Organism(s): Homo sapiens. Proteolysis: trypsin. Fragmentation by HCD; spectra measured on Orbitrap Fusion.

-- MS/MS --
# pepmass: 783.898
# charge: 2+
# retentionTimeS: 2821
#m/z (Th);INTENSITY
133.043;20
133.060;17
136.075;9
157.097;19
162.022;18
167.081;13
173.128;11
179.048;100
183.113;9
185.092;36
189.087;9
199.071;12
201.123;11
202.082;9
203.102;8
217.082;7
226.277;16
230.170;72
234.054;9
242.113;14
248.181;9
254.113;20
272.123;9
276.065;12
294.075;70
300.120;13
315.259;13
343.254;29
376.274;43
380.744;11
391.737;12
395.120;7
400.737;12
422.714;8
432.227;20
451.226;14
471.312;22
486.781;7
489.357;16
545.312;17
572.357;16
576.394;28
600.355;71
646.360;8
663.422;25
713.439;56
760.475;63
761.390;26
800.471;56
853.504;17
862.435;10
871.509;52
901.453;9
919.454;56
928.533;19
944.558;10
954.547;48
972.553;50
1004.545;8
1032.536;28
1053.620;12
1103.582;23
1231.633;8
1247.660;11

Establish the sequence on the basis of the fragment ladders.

Precursor record: m/z 783.898 | charge 2+ | neutral mass 1565.781 Da.

From a start of water plus a proton (19.018), the y ions read from the C-terminal end:
y1 179.048: +160.030 = C(+57.02)
y2 294.075: +115.027 = D
y3 395.120: +101.045 = T
Interval from the last y ion to the full peptide (MH+): 1171.67 = a gap (residues unknown)

b series, N-terminal end first, starting from the mass of a proton (1.007):
b1 343.254: +342.247 = L/I with the terminal +229.16
b2 471.312: +128.058 = Q
b3 600.355: +129.043 = E
b4 713.439: +113.084 = L/I
b5 800.471: +87.032 = S
b6 871.509: +71.038 = A
b7 972.553: +101.044 = T

Given the precursor mass, the b ion at 972.553 and the y ion at 395.120 break bonds that are 200.12 apart: a gap that could be L/I + S, or T + V

Partial sequence: (tmt)-LQELSAT<200.12>TDC(cam). L = Leu or Ile.

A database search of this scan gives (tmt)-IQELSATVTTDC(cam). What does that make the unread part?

200.12 = VT (calculated 200.116)
Total: 1565.781 Da calculated, 1565.781 Da from the precursor.

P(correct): 99%
Fragment assignments: y1 = 179.048, tag ion = 230.170, b3 = 600.355, y2 = 294.075, b5 = 800.471, b4 = 713.439, b6 = 871.509, b7 = 972.553, b7-H2O = 954.547, int TT-H2O = 185.092, b1 = 343.254, b2 = 471.312, imm(C(cam)) = 133.043, b6-H2O = 853.504, a3 = 572.357, a1 = 315.259, b8-H2O = 1053.620, y2-H2O = 276.065, int TD-H2O = 199.071, int LS-CO = 173.128, int LS = 201.123, a7 = 944.558, int TD-CO = 189.087, int LS-H2O = 183.113, int TT = 203.102, int TD = 217.082, y3 = 395.120